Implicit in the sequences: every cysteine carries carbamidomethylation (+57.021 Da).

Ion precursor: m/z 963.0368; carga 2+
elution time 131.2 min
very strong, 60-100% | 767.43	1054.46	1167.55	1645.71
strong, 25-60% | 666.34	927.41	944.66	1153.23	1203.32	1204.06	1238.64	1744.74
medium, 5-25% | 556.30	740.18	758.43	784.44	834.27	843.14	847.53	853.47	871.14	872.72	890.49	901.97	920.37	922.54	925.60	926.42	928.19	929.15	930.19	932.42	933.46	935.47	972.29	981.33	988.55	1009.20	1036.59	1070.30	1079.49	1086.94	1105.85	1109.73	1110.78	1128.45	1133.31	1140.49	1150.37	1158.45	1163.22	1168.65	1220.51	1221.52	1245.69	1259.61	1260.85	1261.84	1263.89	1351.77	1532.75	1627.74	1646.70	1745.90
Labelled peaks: 666.34 (y5) | 767.43 (y6 +T) | 1054.46 (y8 +TW) | 1167.55 (y9 +L) | 1238.64 (y10 +A) | 1351.77 (y11 +L) | 847.53 (y15++) | 758.43 (b9) | 972.29 (b11 +LT) | 1158.45 (b12 +W) | 1259.61 (b13 +T) | 1532.75 (b15 +CL) | 1645.71 (b16 +L) | 1744.74 (b17 +V) | 853.47 (b10-H2O) | 1140.49 (b12-H2O) | 1627.74 (b16-H2O) | 1168.65 (y9 M+1) | 1646.70 (b16 M+1) | 1745.90 (b17 M+1)
First choice: SSGSAALLALTWTCLLVR[Label:13C(6)]
Confidence: 99%
Modifications: a heavy SILAC label on R18
Molecular formula: C79[13C]6H143N23O25S
Share of listed intensity explained: 45%
Bond coverage: 11 of 17
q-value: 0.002
Source protein: Stalled ribosome sensor GCN1 (GCN1, Q92616)
Protein positions: 108-125
Protein's organism: Homo sapiens
Observed mass: 1924.059 Da
Residues whose order the peaks leave open: S1-G3, S4-L7, C14-L15

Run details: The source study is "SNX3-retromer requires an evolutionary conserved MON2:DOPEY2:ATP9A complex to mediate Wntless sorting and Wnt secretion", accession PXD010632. The biological source of the sample is Homo sapiens. Conditions of this sample: strain: RPE-1; material: cell lysate; extract: GFP nanotrap immunoprecipitation; silac channels: GFP (light), GFP-SNX3 (medium), GFP-SNX12 (heavy). Proteins were proteolysed with trypsin. Acquisition details: instrument LTQ Orbitrap Velos, fragmentation CID. Fragment tolerance: 0.5 m/z.